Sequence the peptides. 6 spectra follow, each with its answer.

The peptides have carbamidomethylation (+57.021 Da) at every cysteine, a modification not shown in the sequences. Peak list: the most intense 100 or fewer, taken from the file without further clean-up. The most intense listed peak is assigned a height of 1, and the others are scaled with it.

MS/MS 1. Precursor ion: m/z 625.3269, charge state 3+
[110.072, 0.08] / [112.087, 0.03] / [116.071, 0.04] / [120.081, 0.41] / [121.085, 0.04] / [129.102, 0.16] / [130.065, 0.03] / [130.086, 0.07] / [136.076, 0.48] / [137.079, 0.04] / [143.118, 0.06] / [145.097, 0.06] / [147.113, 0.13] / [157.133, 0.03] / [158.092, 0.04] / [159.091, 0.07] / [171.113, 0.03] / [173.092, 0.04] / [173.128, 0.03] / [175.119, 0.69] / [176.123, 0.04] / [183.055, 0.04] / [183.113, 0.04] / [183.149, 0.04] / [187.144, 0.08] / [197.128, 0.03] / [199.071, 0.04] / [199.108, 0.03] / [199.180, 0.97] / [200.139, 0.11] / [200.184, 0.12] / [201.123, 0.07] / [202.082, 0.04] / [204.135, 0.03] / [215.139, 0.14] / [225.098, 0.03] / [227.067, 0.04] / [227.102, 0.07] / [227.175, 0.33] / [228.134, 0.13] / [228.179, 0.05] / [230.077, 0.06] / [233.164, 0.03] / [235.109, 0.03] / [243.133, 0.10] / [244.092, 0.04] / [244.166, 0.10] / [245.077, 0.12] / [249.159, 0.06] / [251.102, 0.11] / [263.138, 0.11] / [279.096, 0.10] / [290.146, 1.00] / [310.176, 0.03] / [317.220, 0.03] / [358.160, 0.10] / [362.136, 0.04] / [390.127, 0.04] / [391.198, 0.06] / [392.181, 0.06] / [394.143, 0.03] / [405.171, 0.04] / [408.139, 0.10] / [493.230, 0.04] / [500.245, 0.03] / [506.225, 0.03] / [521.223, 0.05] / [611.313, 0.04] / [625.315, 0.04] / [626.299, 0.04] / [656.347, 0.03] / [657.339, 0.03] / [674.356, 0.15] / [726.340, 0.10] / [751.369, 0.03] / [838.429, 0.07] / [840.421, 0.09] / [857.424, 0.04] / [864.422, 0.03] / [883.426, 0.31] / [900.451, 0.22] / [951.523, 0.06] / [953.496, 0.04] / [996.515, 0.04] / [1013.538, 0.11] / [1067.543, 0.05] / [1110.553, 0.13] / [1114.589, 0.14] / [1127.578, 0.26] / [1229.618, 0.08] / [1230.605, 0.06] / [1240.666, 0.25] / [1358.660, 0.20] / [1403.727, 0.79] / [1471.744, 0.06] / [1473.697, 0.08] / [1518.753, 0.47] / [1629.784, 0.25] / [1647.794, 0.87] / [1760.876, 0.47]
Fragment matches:
* 112.087 = immonium R-NH3
* 136.076 = immonium Y
* 137.079 = immonium Y 13C
* 158.092 = y1-NH3
* 175.119 = y1
* 176.123 = y1 13C
* 199.108 = internal-PE-CO
* 199.180 = a2
* 200.139 = internal-LN-CO
* 200.184 = a2 13C
* 215.139 = internal-LE-CO
* 227.067 = internal-ED-H2O
* 227.102 = internal-PE
* 227.175 = b2
* 228.134 = internal-LN
* 228.179 = b2 13C
* 243.133 = internal-LE
* 245.077 = internal-ED
* 251.102 = internal-DY-CO
* 279.096 = internal-DY
* 290.146 = y2
* 358.160 = internal-LED
* 390.127 = internal-EDY-H2O
* 391.198 = internal-YLN
* 392.181 = internal-DYL
* 405.171 = y3
* 408.139 = internal-EDY
* 500.245 = internal-LRDD
* 506.225 = internal-DYLN
* 521.223 = internal-LEDY
* 611.313 = internal-PELRD
* 656.347 = y5-H2O
* 674.356 = y5
* 726.340 = internal-PELRDD
* 751.369 = y12-NH3++
* 883.426 = y7-NH3
* 900.451 = y7
* 996.515 = y8-NH3
* 1013.538 = y8
* 1110.553 = y9-NH3
* 1127.578 = y9
* 1240.666 = y10
* 1403.727 = y11
* 1518.753 = y12
* 1629.784 = y13-H2O
* 1647.794 = y13
* 1760.876 = y14
Peptide candidates:
#1 ILEDYLNLPELRDDR - 99%
Cleavages seen: 12 of 14

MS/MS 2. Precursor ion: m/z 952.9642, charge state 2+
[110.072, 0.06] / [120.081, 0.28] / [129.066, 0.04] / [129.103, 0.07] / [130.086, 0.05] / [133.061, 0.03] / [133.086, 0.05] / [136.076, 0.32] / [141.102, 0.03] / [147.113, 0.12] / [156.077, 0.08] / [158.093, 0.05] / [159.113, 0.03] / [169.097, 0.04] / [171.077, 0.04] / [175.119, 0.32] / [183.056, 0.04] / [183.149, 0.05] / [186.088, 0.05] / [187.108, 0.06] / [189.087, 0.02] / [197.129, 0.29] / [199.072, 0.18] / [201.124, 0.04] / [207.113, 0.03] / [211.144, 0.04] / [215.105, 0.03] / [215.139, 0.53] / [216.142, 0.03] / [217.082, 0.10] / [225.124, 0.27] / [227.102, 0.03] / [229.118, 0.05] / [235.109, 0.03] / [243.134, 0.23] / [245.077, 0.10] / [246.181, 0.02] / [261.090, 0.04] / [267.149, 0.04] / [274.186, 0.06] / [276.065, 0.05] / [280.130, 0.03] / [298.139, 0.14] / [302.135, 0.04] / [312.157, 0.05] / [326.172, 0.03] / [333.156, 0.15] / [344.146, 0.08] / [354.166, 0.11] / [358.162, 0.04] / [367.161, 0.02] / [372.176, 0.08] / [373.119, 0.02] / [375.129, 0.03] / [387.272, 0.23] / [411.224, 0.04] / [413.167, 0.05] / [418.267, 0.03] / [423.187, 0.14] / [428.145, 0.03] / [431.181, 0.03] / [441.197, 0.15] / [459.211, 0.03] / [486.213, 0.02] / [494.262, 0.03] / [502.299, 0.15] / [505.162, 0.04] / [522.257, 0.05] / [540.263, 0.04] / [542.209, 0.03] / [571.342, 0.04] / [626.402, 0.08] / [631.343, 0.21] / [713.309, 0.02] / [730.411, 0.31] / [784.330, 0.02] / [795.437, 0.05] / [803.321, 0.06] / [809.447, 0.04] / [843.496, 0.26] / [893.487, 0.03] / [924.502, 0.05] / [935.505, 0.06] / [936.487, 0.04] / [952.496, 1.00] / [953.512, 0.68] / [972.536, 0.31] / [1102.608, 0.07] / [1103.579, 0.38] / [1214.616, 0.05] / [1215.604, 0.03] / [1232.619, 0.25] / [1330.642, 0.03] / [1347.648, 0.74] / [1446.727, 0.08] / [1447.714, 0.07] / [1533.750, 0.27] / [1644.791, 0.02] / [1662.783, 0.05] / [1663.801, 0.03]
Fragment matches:
* 158.093 = y1-NH3
* 159.113 = internal-SV-CO
* 169.097 = internal-SV-H2O
* 175.119 = y1
* 187.108 = internal-SV
* 189.087 = internal-ES-CO
* 199.072 = internal-ES-H2O
* 201.124 = internal-VE-CO
* 215.105 = internal-VD
* 215.139 = a2
* 216.142 = a2 13C
* 217.082 = internal-ES
* 225.124 = b2-H2O
* 229.118 = internal-VE
* 243.134 = b2
* 245.077 = internal-DE
* 261.090 = internal-EM
* 274.186 = y2
* 302.135 = internal-SVD
* 344.146 = internal-VDE
* 354.166 = b3-H2O
* 358.162 = internal-EDI
* 372.176 = b3
* 387.272 = y3
* 431.181 = internal-ESVD
* 441.197 = b4-H2O
* 459.211 = b4
* 502.299 = y4
* 505.162 = internal-DEME
* 540.263 = b5-H2O
* 631.343 = y5
* 730.411 = y6
* 784.330 = b7-H2O
* 843.496 = y7
* 972.536 = y8
* 1103.579 = y9
* 1214.616 = y10-H2O
* 1232.619 = y10
* 1347.648 = y11
* 1446.727 = y12
* 1533.750 = y13
* 1644.791 = y14-H2O
* 1662.783 = y14
Peptide candidates:
#1 EIESVDEMEIVEDIVR - 99%
Cleavages seen: 14 of 15

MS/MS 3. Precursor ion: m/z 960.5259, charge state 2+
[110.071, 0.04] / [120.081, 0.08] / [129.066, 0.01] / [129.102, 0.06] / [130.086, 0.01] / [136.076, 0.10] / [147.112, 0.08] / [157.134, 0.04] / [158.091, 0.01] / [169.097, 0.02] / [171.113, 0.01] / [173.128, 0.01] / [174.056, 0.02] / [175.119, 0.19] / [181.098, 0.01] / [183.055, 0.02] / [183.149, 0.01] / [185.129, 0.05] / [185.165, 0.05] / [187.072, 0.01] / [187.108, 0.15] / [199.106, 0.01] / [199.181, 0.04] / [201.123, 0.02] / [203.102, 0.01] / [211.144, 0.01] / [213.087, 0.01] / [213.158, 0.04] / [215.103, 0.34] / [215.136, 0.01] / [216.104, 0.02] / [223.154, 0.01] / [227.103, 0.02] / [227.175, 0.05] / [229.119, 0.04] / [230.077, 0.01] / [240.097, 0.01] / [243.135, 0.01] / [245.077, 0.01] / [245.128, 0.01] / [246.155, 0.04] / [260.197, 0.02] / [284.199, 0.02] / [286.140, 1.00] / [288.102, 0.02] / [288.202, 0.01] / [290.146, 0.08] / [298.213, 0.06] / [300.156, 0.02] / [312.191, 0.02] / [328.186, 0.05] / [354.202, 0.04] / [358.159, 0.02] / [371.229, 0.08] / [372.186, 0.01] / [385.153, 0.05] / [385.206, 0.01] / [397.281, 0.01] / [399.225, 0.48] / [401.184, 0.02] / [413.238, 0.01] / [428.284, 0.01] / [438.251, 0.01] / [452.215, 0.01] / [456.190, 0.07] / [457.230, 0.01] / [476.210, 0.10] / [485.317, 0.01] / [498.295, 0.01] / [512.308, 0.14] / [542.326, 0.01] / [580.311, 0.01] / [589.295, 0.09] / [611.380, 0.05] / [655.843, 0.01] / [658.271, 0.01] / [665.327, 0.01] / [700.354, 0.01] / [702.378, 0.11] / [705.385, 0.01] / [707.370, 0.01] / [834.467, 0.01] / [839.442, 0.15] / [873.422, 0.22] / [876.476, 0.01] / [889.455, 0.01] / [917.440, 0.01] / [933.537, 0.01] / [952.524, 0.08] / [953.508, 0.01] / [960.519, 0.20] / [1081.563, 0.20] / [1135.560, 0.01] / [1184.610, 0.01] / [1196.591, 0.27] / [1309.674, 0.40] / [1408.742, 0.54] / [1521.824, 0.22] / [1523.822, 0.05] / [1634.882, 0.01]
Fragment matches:
* 110.071 = immonium H
* 157.134 = internal-AL-CO
* 158.091 = y1-NH3
* 171.113 = internal-VA
* 175.119 = y1
* 185.129 = internal-AL
* 185.165 = internal-IV-CO
* 187.072 = internal-GE
* 187.108 = a2
* 199.181 = internal-LI-CO
* 201.123 = internal-ID-CO
* 213.158 = internal-IV
* 215.103 = b2
* 216.104 = b2 13C
* 227.175 = internal-LI
* 229.119 = internal-ID
* 243.135 = internal-EI
* 245.077 = internal-DE
* 284.199 = internal-VAL
* 286.140 = b3
* 290.146 = y2
* 298.213 = internal-ALI
* 300.156 = internal-LGE
* 328.186 = internal-VID
* 358.159 = internal-IDE
* 371.229 = a4
* 397.281 = internal-VALI
* 399.225 = b4
* 413.238 = internal-LLGE
* 457.230 = internal-VIDE
* 476.210 = y4
* 512.308 = b5
* 589.295 = y5
* 611.380 = b6
* 702.378 = y6
* 839.442 = y7
* 952.524 = y8
* 960.519 = parent++
* 1081.563 = y9
* 1196.591 = y10
* 1309.674 = y11
* 1408.742 = y12
* 1521.824 = y13
Peptide candidates:
#1 DVALIVIDEIHLLGEDR - 99%
Cleavages seen: 14 of 16

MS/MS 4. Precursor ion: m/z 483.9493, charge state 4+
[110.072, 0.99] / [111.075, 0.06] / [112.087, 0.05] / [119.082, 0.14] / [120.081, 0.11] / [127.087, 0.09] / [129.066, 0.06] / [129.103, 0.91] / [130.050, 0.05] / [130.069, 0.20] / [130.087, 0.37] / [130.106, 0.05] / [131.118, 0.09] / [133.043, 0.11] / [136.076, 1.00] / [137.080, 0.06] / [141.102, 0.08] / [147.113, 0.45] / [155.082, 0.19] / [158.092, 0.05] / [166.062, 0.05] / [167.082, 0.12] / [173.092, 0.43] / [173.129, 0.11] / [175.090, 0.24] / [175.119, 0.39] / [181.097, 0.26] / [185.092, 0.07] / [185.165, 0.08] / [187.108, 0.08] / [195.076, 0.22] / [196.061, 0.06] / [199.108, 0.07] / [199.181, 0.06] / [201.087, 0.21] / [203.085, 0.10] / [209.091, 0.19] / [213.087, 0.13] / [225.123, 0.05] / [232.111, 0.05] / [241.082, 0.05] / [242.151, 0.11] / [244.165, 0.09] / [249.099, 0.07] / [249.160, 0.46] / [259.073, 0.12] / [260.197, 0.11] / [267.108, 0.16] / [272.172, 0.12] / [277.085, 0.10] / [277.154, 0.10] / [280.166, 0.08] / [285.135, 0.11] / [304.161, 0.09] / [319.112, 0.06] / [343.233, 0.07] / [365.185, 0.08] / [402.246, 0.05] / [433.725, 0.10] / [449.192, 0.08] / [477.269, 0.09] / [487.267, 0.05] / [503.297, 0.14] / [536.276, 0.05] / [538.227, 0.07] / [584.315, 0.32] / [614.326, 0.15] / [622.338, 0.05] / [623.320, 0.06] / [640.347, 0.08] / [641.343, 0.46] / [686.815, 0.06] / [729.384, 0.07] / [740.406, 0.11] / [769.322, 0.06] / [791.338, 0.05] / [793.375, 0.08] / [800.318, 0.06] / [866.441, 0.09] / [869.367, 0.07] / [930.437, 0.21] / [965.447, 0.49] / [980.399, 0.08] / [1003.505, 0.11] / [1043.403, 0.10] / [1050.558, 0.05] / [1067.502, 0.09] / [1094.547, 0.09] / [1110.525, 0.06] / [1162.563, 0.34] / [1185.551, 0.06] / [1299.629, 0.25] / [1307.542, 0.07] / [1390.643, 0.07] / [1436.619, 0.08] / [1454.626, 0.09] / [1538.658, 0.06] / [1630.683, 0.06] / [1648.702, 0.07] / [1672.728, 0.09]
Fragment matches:
* 110.072 = immonium H
* 111.075 = immonium H 13C
* 129.103 = y1-H2O
* 130.087 = y1-NH3
* 147.113 = y1
* 175.090 = a2
* 203.085 = b2
* 260.197 = y2
* 343.233 = y3-CH4SO
* 536.276 = y4
* 729.384 = y6-CH4SO
* 793.375 = y6
* 866.441 = y7-CH4SO
* 930.437 = y7
* 1067.502 = y8
* 1436.619 = y11-H2O
* 1454.626 = y11
Peptide candidates:
#1 MAEM(ox)EEEHHEQEM(ox)LK - 95%
#2 M(ox)AEMEEEHHEQEM(ox)LK - 5%
Too few site-determining ions to place the modification firmly.
Cleavages seen: 8 of 14

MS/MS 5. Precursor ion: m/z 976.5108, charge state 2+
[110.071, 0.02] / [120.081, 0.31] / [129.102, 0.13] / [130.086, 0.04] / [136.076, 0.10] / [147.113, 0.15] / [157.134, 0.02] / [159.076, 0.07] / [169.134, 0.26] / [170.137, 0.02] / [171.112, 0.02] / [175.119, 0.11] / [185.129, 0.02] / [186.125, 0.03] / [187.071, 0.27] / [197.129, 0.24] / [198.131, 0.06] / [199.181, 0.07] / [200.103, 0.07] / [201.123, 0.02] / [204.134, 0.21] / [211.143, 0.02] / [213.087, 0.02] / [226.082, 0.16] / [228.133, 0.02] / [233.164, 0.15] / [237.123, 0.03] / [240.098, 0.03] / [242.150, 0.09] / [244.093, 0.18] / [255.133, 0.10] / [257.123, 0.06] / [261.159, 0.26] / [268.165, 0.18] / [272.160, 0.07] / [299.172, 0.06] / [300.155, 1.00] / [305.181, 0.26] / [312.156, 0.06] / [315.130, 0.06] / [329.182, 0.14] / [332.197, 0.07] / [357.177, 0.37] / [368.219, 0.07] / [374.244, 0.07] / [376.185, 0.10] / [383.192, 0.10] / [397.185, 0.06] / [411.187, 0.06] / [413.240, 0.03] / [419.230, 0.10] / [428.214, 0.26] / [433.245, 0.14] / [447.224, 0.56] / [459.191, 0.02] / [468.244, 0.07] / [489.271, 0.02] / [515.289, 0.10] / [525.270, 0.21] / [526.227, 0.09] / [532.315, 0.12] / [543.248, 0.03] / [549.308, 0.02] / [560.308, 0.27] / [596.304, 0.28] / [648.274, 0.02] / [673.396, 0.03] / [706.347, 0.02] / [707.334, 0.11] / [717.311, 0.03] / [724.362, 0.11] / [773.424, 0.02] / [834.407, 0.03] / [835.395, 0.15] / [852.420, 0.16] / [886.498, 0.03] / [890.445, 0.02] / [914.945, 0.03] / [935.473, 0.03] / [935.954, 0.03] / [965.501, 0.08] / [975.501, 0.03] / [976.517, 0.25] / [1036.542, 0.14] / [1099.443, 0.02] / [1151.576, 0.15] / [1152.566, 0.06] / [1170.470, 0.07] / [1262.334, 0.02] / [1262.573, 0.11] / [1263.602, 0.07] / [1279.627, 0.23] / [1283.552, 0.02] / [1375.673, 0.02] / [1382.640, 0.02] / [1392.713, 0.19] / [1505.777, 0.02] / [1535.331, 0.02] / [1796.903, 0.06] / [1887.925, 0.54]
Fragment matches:
* 120.081 = immonium F
* 129.102 = y1-H2O
* 130.086 = y1-NH3
* 136.076 = immonium Y
* 147.113 = y1
* 157.134 = internal-AL-CO
* 159.076 = a2
* 185.129 = internal-AL
* 186.125 = y2-H2O
* 187.071 = b2
* 200.103 = internal-QA
* 204.134 = y2
* 233.164 = internal-LF-CO
* 242.150 = internal-IQ
* 244.093 = internal-QD
* 257.123 = internal-QQ
* 261.159 = internal-LF
* 272.160 = a3
* 300.155 = b3
* 305.181 = y3
* 315.130 = internal-QDA
* 332.197 = internal-ALF
* 357.177 = internal-IQD
* 374.244 = internal-LFL
* 419.230 = a4
* 428.214 = internal-IQDA
* 447.224 = b4
* 468.244 = y4
* 525.270 = y5
* 532.315 = a5
* 560.308 = b5
* 596.304 = y6
* 673.396 = b6
* 706.347 = y7-H2O
* 707.334 = y7-NH3
* 724.362 = y7
* 834.407 = y8-H2O
* 835.395 = y8-NH3
* 852.420 = y8
* 965.501 = y9
* 1036.542 = y10
* 1151.576 = y11
* 1279.627 = y12
* 1375.673 = y13-NH3
* 1392.713 = y13
Peptide candidates:
#1 DALFLIQDAIQQAGYTGK - 99%
Cleavages seen: 16 of 17

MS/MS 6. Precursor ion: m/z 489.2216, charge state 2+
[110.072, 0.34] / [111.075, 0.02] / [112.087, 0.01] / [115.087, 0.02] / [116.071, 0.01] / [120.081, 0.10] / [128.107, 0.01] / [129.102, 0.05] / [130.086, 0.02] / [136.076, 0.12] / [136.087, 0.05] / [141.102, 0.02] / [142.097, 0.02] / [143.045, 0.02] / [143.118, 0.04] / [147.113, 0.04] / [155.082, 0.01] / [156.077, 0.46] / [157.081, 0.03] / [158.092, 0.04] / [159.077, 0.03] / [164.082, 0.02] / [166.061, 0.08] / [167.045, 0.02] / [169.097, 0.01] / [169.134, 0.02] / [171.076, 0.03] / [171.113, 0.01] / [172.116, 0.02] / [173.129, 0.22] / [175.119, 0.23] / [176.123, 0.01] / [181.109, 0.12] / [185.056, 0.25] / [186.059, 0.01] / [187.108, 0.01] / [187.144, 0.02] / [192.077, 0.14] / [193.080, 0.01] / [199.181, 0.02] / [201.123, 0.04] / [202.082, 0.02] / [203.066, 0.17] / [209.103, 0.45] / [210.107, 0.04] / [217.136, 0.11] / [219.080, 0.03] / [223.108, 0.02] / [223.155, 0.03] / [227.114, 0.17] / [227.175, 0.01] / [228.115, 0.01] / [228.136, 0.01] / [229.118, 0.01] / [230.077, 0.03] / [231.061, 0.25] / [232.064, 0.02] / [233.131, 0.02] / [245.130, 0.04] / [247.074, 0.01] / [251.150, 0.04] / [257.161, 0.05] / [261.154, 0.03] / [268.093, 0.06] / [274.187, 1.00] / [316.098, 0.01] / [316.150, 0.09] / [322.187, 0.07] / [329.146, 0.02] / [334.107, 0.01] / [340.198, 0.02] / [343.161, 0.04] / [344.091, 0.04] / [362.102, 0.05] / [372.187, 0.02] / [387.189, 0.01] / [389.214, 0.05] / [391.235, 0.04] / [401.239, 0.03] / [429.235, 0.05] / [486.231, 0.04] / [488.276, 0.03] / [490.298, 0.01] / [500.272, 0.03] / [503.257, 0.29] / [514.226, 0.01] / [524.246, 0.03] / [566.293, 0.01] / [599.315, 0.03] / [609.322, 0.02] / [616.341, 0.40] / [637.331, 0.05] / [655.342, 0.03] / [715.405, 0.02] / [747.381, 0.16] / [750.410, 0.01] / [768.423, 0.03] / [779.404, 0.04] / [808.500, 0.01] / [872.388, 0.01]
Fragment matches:
* 112.087 = immonium R-NH3
* 158.092 = y1-NH3
* 175.119 = y1
* 176.123 = y1 13C
* 203.066 = a2
* 231.061 = b2
* 232.064 = b2 13C
* 257.161 = y2-NH3
* 274.187 = y2
* 329.146 = internal-NDV
* 334.107 = a3
* 343.161 = internal-LND
* 344.091 = b3-H2O
* 362.102 = b3
* 372.187 = y3-NH3
* 389.214 = y3
* 486.231 = y4-NH3
* 503.257 = y4
* 599.315 = y5-NH3
* 616.341 = y5
* 747.381 = y6
Peptide candidates:
#1 DDMLNDVR - 90%
#2 DDMINDVR - 10%
Mass alone cannot separate the I and L versions.
Cleavages seen: 6 of 7

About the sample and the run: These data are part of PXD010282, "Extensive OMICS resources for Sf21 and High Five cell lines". The study covers Spodoptera frugiperda and Trichoplusia ni. Enzyme: trypsin. These are deconvoluted peaks, so an ion of higher charge, the precursor included, can appear at its 1+ m/z.